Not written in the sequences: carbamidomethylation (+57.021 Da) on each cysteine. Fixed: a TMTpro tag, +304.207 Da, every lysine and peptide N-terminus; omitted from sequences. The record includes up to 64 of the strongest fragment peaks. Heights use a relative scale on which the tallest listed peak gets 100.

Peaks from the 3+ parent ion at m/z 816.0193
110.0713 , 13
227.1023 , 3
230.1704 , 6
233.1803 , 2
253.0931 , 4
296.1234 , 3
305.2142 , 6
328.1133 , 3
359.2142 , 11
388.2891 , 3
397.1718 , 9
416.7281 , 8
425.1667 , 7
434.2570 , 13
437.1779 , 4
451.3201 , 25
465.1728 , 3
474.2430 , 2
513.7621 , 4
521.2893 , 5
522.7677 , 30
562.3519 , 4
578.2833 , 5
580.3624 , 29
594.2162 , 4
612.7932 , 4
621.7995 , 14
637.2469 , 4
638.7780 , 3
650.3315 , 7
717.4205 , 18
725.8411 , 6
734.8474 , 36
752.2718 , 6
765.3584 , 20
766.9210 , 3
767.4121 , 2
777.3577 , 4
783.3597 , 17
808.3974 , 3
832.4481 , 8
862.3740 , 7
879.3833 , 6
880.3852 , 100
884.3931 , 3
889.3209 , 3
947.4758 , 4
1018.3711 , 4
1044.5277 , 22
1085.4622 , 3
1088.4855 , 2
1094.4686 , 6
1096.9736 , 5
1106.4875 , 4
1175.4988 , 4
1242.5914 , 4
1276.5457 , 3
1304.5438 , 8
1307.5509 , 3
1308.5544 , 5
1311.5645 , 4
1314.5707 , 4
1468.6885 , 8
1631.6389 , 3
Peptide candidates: {"ESEDDPES(+79.97)EPDDHEK": "99%"}
PTMs: phosphorylation on S8 | Chemical formula: C85[13C]14H151N20[15N]4O45P | Error: +0.3 ppm | Cleavages seen: 12 of 14 | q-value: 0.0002 | Protein: Intron Large complex component GCFC2 (GCFC2, P16383) | Residues: 173-187 | Observed mass: 2445.036 Da
Fragment annotation: 110.0713 -> Imm-H, 227.1023 -> int(PE), 253.0931 -> int(DH), 305.2142 -> tag ion, 328.1133 -> int(DDP), 359.2142 -> y3^2, 416.7281 -> y4^2, 434.2570 -> b1, 451.3201 -> y1, 465.1728 -> int(PDDH), 474.2430 -> y5^2, 513.7621 -> y6-H2O^2, 521.2893 -> b2, 522.7677 -> y6^2, 562.3519 -> y2-H2O, 578.2833 -> y7-H2O^2, 580.3624 -> y2, 594.2162 -> int(PDDHE), 621.7995 -> y8-H3PO4^2, 650.3315 -> b3, 717.4205 -> y3, 734.8474 -> y10-H3PO4^2, 765.3584 -> b4, 783.3597 -> precursor-H3PO4^3, 832.4481 -> y4, 862.3740 -> b5-H2O, 880.3852 -> b5, 947.4758 -> y5, 1044.5277 -> y6, 1106.4875 -> b7, 1175.4988 -> b8-H3PO4, 1242.5914 -> y8-H3PO4, 1304.5438 -> b9-H3PO4, 1468.6885 -> y10-H3PO4, 1631.6389 -> b12-H3PO4

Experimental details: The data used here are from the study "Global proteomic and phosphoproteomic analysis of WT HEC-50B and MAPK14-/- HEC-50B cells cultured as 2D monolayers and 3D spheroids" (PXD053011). Sample origin: Homo sapiens. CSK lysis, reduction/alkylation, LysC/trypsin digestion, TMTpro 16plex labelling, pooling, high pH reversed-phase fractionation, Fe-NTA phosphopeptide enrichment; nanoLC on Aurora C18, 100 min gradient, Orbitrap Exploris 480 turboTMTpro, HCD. Sample details: strain: HEC-50B; material: cells; time: 12 days culture; extract: phosphopeptides (Fe-NTA enrichment); mixed conditions: wild type and MAPK14 knockout, 2D monolayer and 3D spheroid; fraction: 1. The protease used was trypsin. Note that the data were acquired on Orbitrap Exploris 480 with HCD fragmentation.